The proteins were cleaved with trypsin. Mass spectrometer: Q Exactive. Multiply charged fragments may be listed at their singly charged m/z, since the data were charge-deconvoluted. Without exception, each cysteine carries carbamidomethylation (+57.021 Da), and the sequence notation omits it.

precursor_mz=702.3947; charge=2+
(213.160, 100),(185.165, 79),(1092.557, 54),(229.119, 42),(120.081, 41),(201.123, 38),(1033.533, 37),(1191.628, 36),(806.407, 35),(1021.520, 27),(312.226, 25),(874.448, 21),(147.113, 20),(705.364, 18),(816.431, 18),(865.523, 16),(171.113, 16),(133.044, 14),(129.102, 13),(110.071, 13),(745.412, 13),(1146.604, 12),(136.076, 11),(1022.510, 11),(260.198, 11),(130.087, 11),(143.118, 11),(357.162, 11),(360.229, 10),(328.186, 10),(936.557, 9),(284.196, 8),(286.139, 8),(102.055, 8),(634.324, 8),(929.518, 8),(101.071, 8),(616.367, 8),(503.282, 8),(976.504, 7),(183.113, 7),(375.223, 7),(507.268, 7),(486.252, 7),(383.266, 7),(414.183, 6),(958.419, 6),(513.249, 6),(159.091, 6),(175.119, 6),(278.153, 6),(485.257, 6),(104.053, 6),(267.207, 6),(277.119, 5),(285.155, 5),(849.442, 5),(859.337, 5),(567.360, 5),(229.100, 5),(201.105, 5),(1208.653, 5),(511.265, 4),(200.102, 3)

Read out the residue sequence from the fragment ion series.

A precursor at m/z 702.3947 with charge 2+ means a neutral mass of 1402.775 Da.

From the C-terminus, the y series, with water plus one proton (19.018) as its origin:
y1 147.113: +128.095 = K
y2 260.198: +113.085 = L/I
y3 375.223: +115.025 = D
y4 503.282: +128.059 = Q
y5 616.367: +113.085 = L/I
y6 745.412: +129.045 = E
y7 874.448: +129.036 = E
y8 1021.520: +147.072 = F
y9 1092.557: +71.037 = A
y10 1191.628: +99.071 = V
Delta mass, final y ion to intact peptide (MH+): 212.15 = maybe L/I + V; order not shown

From a start of one proton (1.007), the b ions read from the N-terminal end:
b2 213.160: +212.153 = maybe L/I + V; order not shown
b3 312.226: +99.066 = V
b4 383.266: +71.040 = A

Putting the steps together: [212.153 Da]VAFEELQDLK. This is not a full sequence. Each L may be isoleucine.

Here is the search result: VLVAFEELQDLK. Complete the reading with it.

212.153 = VL (calculated 212.152)
Whole peptide: calculated 1402.771 Da, measured 1402.775.

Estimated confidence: 99%
Labelled peaks: 101.071 = Imm-Q, 102.055 = Imm-E, 120.081 = Imm-F, 129.102 = y1-H2O, 130.087 = y1-NH3, 143.118 = VA-CO internal, 147.113 = y1, 171.113 = VA internal, 185.165 = a2, 201.123 = DL-CO internal, 213.160 = b2, 229.119 = DL internal, 260.198 = y2, 277.119 = FE internal, 284.196 = LVA internal, 312.226 = b3, 375.223 = y3, 383.266 = b4, 486.252 = y4-NH3, 503.282 = y4, 511.265 = y8++, 616.367 = y5, 745.412 = y6, 874.448 = y7, 1021.520 = y8, 1092.557 = y9, 1191.628 = y10